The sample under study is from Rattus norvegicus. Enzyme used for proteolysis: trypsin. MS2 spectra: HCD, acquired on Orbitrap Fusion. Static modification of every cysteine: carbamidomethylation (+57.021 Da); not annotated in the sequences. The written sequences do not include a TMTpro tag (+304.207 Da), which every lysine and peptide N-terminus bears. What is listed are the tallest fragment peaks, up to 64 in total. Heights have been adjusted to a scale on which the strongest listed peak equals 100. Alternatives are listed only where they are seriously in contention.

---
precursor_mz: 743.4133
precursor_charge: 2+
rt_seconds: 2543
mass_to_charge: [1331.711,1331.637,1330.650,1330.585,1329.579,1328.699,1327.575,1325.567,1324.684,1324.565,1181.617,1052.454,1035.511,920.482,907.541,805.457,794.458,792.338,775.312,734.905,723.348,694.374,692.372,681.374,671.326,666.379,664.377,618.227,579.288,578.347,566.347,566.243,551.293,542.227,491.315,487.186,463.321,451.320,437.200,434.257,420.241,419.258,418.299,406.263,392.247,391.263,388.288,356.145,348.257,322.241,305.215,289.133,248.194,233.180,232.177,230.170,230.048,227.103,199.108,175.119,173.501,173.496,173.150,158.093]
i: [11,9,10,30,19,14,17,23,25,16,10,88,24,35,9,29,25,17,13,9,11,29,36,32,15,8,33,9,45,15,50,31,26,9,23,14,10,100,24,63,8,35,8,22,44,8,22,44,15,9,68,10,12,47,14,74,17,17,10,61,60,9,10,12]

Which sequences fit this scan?
NCILDDK (99%)

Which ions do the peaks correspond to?
305.215 (cleaved tag), 391.263 (a1), 419.258 (b1), 451.320 (y1), 551.293 (a2), 566.347 (y2), 579.288 (b2), 664.377 (a3), 681.374 (y3), 692.372 (b3), 734.905 (precursor-NH3++), 794.458 (y4), 805.457 (b4), 907.541 (y5), 920.482 (b5), 1035.511 (b6)
Probably mixed in: EPYPEEMMR, charge 2, m/z 743.35; its peaks: 175.119 (y1), 437.200 (y3), 566.243 (y4), 694.374 (b3), 792.338 (y6), 1052.454 (y8)